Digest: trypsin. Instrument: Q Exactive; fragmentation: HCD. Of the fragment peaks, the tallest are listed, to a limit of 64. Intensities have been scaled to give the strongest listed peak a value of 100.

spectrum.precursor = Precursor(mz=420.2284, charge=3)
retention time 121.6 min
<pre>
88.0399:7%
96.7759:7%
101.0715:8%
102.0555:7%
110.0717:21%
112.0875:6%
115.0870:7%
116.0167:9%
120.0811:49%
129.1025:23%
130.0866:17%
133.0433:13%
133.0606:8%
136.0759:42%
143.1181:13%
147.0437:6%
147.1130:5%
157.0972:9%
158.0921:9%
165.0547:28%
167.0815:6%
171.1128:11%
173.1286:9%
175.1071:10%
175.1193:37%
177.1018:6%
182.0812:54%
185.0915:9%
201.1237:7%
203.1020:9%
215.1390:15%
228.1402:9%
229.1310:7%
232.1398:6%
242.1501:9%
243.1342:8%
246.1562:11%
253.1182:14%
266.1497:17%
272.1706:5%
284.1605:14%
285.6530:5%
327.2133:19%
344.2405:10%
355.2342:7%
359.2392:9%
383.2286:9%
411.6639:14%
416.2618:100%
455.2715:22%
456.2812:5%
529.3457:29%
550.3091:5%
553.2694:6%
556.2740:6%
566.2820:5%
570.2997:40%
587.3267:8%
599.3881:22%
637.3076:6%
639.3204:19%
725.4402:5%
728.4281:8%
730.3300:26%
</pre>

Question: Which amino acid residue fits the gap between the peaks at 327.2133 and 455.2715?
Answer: The residue mass of glutamine (Q) is 128.0586, which matches the gap of 128.0582.

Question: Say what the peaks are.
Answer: 175.1193 -> y1+, 246.1562 -> y2+, 359.2392 -> y3+, 416.2618 -> y4+, 529.3457 -> y5+, 327.2133 -> b3+, 455.2715 -> b4+, 228.1402 -> b4++, 570.2997 -> b5+, 285.6530 -> b5++, 730.3300 -> b6+, 158.0921 -> y1-NH3+, 229.1310 -> y2-NH3+, 553.2694 -> b5-NH3+, 242.1501 -> internal GIA, 355.2342 -> internal LGIA, 88.0399 -> D immonium, 101.0715 -> Q immonium, 112.0875 -> R-NH3 immonium, 133.0433 -> C(cam) immonium

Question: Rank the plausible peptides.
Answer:
#1 RGLQDC(cam)LGIAR, 99%

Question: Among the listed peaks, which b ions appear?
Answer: b3, b4, b5 and b6.